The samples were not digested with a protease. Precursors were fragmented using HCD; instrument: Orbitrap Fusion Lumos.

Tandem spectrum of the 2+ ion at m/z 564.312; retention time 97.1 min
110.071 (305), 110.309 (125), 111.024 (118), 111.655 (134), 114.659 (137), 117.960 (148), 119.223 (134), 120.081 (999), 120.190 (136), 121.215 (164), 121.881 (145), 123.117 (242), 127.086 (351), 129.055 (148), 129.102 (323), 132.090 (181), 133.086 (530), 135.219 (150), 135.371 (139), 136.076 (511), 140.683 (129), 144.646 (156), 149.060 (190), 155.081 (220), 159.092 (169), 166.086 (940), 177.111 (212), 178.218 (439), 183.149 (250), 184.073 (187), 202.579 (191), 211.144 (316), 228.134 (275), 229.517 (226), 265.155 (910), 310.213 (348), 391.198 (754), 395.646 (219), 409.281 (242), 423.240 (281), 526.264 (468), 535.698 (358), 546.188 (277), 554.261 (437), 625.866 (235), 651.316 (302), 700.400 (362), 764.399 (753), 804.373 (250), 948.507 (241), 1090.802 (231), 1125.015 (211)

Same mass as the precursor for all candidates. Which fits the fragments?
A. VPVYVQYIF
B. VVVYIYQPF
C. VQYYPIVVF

C; VQYYPIVVF. Matching b and y ions: 1 for A, 3 for B and 7 for C.

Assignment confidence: very high, 99%
Interpreted peaks:
* 166.086 = y1
* 265.155 = y2
* 228.134 = b2
* 391.198 = b3
* 554.261 = b4
* 651.316 = b5
* 764.399 = b6
* 526.264 = a4
* 310.213 = int PIV
* 409.281 = int PIVV
* 120.081 = F immonium
* 136.076 = Y immonium